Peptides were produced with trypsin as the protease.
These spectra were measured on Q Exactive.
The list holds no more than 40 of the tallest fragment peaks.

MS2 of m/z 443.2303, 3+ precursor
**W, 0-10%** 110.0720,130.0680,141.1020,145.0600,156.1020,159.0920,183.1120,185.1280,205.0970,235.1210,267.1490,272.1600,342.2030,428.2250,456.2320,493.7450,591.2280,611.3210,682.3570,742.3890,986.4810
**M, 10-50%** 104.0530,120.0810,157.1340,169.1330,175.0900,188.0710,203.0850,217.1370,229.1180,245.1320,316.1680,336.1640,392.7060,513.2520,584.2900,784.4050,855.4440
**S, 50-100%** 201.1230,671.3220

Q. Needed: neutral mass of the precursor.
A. 1326.669 Da, where the mass equals 3 times (m/z − 1.00728).

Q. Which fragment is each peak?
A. 456.2320 [y4], 513.2520 [y5], 584.2900 [y6], 671.3220 [y7], 336.1640 [y7++], 784.4050 [y8], 392.7060 [y8++], 855.4440 [y9], 428.2250 [y9++], 986.4810 [y10], 493.7450 [y10++], 229.1180 [b2], 342.2030 [b3], 201.1230 [a2], 157.1340 [internal AL-CO], 175.0900 [internal MA-CO], 185.1280 [internal AL], 203.0850 [internal MA], 217.1370 [internal IM-CO], 245.1320 [internal IM], 272.1600 [internal ALS], 316.1680 [internal IMA], 104.0530 [imm(M)], 110.0720 [imm(H)]

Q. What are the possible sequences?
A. DLIMALSAGGHSR
Probability: 99%

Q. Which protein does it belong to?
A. Potassium voltage-gated channel subfamily A member 4 (Kcna4, Q61423), residues 338 to 350.

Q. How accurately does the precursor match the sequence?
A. Error in ppm: -1.8 (calculated m/z 443.2311).

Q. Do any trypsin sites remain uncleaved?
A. None present.